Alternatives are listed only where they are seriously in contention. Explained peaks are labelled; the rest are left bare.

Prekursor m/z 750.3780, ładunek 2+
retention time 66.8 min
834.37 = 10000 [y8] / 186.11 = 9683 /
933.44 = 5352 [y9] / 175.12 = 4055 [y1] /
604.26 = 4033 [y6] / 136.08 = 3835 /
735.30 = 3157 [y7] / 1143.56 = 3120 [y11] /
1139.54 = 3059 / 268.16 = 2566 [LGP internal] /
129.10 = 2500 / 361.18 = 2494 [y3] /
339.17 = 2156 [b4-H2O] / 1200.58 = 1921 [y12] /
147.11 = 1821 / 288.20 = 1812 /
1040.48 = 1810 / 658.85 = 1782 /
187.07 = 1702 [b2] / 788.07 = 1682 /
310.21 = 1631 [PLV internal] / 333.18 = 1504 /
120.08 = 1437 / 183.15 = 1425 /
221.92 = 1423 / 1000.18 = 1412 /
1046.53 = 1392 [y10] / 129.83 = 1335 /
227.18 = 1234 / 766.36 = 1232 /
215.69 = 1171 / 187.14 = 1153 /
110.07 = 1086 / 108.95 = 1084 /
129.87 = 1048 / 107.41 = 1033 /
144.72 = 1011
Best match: EGLGPLVVMGGEGER (99%)
PTMs: none | Chemical formula: C63H106N18O22S | Intensity explained: 48% | Bonds covered: 10 of 14 | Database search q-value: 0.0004 | Source protein: Putative Lipopolysaccharide heptosyltransferase II (NITMOv2_3526, A0A0K2GG45) | Protein positions: 210-224 | Species: Nitrospira moscoviensis | Neutral mass: 1498.741 Da | Residues the ladder does not order: E1-G2, G10-E12, G13-E14

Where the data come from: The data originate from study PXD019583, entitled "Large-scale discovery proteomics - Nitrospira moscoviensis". Organism(s): Nitrospira moscoviensis. The sample: run type: fraction series; strain: M-1; genome: NZ_CP011801.1; material: cells; medium: NOB mineral salts medium with nitrite; setting: membrane bioreactor, steady state; extract: soluble protein fraction, high pH reversed-phase fractionated; fraction: high pH fraction 3. The protease used was trypsin. MS instrument: Q Exactive.